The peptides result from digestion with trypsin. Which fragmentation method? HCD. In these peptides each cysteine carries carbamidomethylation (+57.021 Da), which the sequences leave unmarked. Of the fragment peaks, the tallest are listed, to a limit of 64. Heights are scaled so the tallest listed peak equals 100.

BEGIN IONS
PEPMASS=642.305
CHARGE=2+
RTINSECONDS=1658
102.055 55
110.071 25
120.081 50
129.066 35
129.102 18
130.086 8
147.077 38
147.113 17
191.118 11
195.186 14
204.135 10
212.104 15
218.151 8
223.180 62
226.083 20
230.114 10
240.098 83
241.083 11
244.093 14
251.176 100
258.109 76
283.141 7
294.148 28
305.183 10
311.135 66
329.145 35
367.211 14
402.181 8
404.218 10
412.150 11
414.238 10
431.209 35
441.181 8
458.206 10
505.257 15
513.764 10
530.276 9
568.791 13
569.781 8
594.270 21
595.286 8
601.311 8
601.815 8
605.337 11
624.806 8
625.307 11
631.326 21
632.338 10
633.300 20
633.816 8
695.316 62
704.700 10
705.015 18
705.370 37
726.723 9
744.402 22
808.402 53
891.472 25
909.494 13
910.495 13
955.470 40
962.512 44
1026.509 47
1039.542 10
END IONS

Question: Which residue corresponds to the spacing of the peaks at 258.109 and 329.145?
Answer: gap=71.036; residue=alanine (A); residue mass=71.037

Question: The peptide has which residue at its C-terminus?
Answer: K, that is, lysine.

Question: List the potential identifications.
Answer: EQAFLTYHM(ox)K - 99%

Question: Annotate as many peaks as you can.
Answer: y(1) +K at 147.113 | y(2) +M(ox) at 294.148 | y(3) +H at 431.209 | y(4) +Y at 594.270 | y(5) +T at 695.316 | y(6) +L at 808.402 | y(7) +F at 955.470 | y(8) +A at 1026.509 | b(2) +EQ at 258.109 | b(3) +A at 329.145 | y(1)-H2O at 129.102 | y(1)-NH3 at 130.086 | y(3)-CH4SO at 367.211 | y(4)-CH4SO at 530.276 | y(6)-CH4SO at 744.402 | y(7)-CH4SO at 891.472 | y(8)-CH4SO at 962.512 | b(2)-H2O at 240.098 | b(2)-NH3 at 241.083 | b(3)-H2O at 311.135 | b(4)-H2O at 458.206 | a(1) at 102.055 | a(2) at 230.114 | precursor-H2O²⁺ at 633.300 | immonium H at 110.071 | immonium F at 120.081

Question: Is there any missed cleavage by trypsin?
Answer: Zero.

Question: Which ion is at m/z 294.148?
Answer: The ion y(2) accounts for m/z 294.148: the last 2 residues (MK), charge 1+.

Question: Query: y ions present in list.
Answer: y1, y2, y3, y4, y5, y6, y7 and y8.

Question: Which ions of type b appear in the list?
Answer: b2 and b3.